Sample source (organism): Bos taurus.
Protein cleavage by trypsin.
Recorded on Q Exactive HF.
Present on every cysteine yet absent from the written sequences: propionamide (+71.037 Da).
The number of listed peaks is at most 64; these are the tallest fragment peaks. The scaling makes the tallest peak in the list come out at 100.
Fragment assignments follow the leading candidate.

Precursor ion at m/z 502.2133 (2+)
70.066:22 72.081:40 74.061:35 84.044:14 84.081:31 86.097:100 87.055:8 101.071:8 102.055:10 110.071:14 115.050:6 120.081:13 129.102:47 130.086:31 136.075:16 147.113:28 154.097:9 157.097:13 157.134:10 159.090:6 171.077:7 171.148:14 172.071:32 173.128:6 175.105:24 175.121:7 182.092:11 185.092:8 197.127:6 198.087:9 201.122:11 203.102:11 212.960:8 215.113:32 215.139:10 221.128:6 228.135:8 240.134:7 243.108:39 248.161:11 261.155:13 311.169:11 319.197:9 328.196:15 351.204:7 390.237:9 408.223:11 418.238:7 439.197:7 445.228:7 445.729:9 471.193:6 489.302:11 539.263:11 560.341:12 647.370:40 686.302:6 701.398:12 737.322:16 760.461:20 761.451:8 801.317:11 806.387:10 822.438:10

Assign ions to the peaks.
y1 +K (147.113), y3 +GG (261.155), y4 +F (408.223), y5 +M (539.263), y6 +M(ox) (686.302), y7 +D (801.317), b2 +TT (203.102), y1-H2O (129.102), y1-NH3 (130.086), b2-H2O (185.092), a1 (74.061), a2 (175.105), Imm-K-NH3 (84.081), Imm-F (120.081)

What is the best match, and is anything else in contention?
{"TTDM(ox)MFGGK": "probable"}
Likely interfering peptide: GGGALSAVAATK, charge 2, m/z 501.78; its peaks: b2 (115.050), b3 (172.071), b4 (243.108), y2 (248.161), y3 (319.197), y4 (390.237), y5 (489.302), y6 (560.341), y7 (647.370)